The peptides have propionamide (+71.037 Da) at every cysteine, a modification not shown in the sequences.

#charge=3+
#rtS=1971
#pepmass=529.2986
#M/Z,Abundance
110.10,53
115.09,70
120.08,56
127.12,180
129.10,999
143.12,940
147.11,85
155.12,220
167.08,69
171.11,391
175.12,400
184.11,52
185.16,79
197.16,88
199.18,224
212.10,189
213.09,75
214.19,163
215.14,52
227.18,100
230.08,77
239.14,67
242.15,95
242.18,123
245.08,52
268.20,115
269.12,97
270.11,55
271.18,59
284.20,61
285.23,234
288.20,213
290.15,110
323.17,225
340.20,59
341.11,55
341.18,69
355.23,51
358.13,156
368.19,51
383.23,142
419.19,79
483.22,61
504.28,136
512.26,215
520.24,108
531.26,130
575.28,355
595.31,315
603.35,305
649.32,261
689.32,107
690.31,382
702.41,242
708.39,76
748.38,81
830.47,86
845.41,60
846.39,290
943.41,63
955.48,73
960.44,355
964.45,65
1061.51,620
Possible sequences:
  AVIIKPSEVSENTAK 0.99
Elemental formula: C69H120N18O24
Calculated mass: 1584.8723 Da
Mass error: +1.1 ppm
Source protein: Aldehyde dehydrogenase family 3 member A2 (ALDH3A2, A0A3Q1LJ52)
Protein positions: 176-190
Organism: Bos taurus
Measured neutral mass: 1584.874 Da
Cleavage: one end was not made by the enzyme
Labelled peaks:
- y_1-H2O+, 129.10
- a_2+, 143.12
- y_1+, 147.11
- b_2+, 171.11
- b_3+, 284.20
- b_7++, 355.23
- y_10++, 531.26
- y_11++, 595.31
- y_6+, 649.32
- y_13++, 708.39
- y_7+, 748.38
- y_9+, 964.45
- y_10+, 1061.51

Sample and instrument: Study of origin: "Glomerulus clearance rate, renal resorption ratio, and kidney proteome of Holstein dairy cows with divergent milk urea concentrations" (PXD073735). The sample under study is from Bos taurus. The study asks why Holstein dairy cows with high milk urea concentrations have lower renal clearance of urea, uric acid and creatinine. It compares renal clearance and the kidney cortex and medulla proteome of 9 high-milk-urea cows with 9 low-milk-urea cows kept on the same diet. Recorded for this sample: strain: German Holstein; material: kidney cortex and medulla; medium: total mixed ration, 15% crude protein. Protein cleavage by trypsin. MS instrument: Q Exactive HF.